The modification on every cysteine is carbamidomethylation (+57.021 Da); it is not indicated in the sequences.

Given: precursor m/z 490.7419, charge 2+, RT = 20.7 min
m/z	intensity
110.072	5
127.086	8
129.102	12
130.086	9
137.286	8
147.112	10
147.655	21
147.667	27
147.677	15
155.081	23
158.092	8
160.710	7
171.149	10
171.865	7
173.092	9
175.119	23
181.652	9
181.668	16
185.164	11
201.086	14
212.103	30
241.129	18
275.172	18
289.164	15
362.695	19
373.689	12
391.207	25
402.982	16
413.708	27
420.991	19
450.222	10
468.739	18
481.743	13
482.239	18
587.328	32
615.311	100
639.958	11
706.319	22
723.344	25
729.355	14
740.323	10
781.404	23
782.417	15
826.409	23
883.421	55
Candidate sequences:
  PGPNPQDGAK (98%)
Modifications: none; Calculated mass: 979.4723 Da; Intensity explained: 43%; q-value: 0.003; Protein: Cytochrome bc1 complex Rieske iron-sulfur subunit (qcrA, P9WH23); Protein positions: 28-37; Taxon: Mycobacterium tuberculosis; Stretches of unproven order: P5-D7, G8-A9
Explained peaks:
110.072	5	n/a
127.086	8	a_2
129.102	12	y_1-H2O
130.086	9	y_1-NH3
137.286	8	n/a
147.112	10	y_1
147.655	21	n/a
147.667	27	n/a
147.677	15	n/a
155.081	23	b_2
158.092	8	n/a
160.710	7	n/a
171.149	10	n/a
171.865	7	n/a
173.092	9	n/a
175.119	23	n/a
181.652	9	n/a
181.668	16	n/a
185.164	11	n/a
201.086	14	n/a
212.103	30	int. PN
241.129	18	n/a
275.172	18	y_3
289.164	15	n/a
362.695	19	n/a
373.689	12	n/a
391.207	25	n/a
402.982	16	n/a
413.708	27	y_8++
420.991	19	n/a
450.222	10	n/a
468.739	18	n/a
481.743	13	p-H2O++
482.239	18	n/a
587.328	32	n/a
615.311	100	y_6
639.958	11	n/a
706.319	22	b_7
723.344	25	n/a
729.355	14	y_7
740.323	10	n/a
781.404	23	n/a
782.417	15	n/a
826.409	23	y_8
883.421	55	y_9

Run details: Sample origin: Mycobacterium tuberculosis H37Rv. The proteins were cleaved with trypsin. Acquired on Orbitrap Eclipse.